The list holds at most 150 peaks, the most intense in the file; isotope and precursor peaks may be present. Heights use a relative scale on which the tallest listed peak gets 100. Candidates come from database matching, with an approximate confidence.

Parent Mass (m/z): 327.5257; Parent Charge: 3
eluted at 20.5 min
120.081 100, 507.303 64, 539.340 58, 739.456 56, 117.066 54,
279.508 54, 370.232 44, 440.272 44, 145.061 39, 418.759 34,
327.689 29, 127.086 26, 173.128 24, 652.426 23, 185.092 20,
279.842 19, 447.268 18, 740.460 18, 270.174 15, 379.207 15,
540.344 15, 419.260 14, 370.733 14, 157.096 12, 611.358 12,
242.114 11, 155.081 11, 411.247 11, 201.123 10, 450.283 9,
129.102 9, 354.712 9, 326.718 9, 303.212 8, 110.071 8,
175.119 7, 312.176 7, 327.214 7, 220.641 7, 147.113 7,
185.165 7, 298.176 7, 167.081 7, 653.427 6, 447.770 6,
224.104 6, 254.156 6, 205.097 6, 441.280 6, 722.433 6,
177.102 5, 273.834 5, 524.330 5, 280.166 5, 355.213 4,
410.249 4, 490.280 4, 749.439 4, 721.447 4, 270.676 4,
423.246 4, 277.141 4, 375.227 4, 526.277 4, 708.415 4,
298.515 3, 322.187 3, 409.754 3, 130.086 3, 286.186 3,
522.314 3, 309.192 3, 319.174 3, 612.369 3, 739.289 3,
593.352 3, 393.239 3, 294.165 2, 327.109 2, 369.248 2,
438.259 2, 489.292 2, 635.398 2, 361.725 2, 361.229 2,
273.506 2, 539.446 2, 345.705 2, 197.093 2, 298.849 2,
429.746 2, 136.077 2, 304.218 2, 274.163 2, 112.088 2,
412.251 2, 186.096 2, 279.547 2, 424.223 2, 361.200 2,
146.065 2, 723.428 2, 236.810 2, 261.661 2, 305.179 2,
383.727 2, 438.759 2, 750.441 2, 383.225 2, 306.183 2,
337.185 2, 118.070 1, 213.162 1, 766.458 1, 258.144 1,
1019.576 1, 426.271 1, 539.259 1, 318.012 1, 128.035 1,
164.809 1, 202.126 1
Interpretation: SGPSIVHRK, 0.99
Modifications: none; Elemental formula: C42H73N15O12; Calculated mass: 979.5563 Da; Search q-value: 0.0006; Observed mass: 979.555 Da; Stretches of unproven order: none
Assignments: 147.113 is y1, 303.212 is y2, 440.272 is y3, 220.641 is y3(2+), 539.340 is y4, 270.174 is y4(2+), 652.426 is y5, 739.456 is y6, 370.232 is y6(2+), 418.759 is y7(2+), 279.508 is y7(3+), 447.268 is y8(2+), 298.515 is y8(3+), 145.061 is b2, 242.114 is b3, 129.102 is y1-18, 130.086 is y1-17, 286.186 is y2-17, 423.246 is y3-17, 522.314 is y4-17, 261.661 is y4-17(2+), 635.398 is y5-17, 721.447 is y6-18, 722.433 is y6-17, 361.229 is y6-18(2+), 409.754 is y7-18(2+), 410.249 is y7-17(2+), 438.259 is y8-18(2+), 224.104 is b3-18, 424.223 is b5-18, 117.066 is a2, 127.086 is internal GP-28, 155.081 is internal GP, 157.096 is internal PS-28, 167.081 is internal PS-18, 173.128 is internal SI-28, 185.092 is internal PS, 185.165 is internal IV-28, 201.123 is internal SI, 213.162 is internal IV, 280.166 is internal PSI-18, 294.165 is internal HR, 298.176 is internal PSI, 110.071 is imm. H, 112.088 is imm. R-17, 118.070 is a2 13C, 146.065 is b2 13C, 186.096 is internal PS 13C, 202.126 is internal SI 13C, 270.676 is y4(2+) 13C, 279.842 is y7(3+) 13C, 298.849 is y8(3+) 13C, 304.218 is y2 13C, 370.733 is y6(2+) 13C, 419.260 is y7(2+) 13C, 438.759 is y8-18(2+) 13C, 447.770 is y8(2+) 13C, 540.344 is y4 13C, 653.427 is y5 13C, 740.460 is y6 13C

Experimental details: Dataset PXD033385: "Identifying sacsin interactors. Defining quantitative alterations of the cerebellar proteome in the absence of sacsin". The study's record names Homo sapiens and Mus musculus. Recorded for this sample: strain: C57BL/6; material: cerebellum; genotype: wild type; extract: whole tissue lysate (8 M urea); method: Orbitrap Exploris 480. Protease for the digest: trypsin. Ions fragmented via HCD.